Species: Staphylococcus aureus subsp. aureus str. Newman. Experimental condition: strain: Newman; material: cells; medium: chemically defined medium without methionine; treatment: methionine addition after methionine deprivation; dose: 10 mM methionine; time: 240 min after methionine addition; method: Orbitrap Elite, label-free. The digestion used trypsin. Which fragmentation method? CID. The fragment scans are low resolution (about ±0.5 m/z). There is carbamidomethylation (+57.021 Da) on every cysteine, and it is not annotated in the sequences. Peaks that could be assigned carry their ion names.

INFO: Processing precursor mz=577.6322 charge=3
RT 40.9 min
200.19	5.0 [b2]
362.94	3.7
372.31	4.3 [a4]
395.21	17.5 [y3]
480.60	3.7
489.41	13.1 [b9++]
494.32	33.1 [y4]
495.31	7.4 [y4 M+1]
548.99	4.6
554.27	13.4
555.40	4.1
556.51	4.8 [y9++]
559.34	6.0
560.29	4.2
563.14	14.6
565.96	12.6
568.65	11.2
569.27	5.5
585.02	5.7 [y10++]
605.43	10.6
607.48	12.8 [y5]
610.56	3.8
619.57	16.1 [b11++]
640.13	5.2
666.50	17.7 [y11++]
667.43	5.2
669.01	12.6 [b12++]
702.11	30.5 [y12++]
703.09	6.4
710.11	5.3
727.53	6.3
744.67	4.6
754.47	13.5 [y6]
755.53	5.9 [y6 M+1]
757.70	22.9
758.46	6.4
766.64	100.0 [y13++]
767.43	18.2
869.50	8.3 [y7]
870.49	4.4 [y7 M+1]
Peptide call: AKEAYGNKDFIVGYR
Confidence: firm, 99%
Mods: none
Chemical formula: C79H119N21O23
Calculated mass: 1729.8788 Da
Bond coverage: 10 of 14
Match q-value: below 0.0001
Precursor neutral mass: 1729.875 Da
Order taken from the database: A1-K2, N7-K8, G13-R15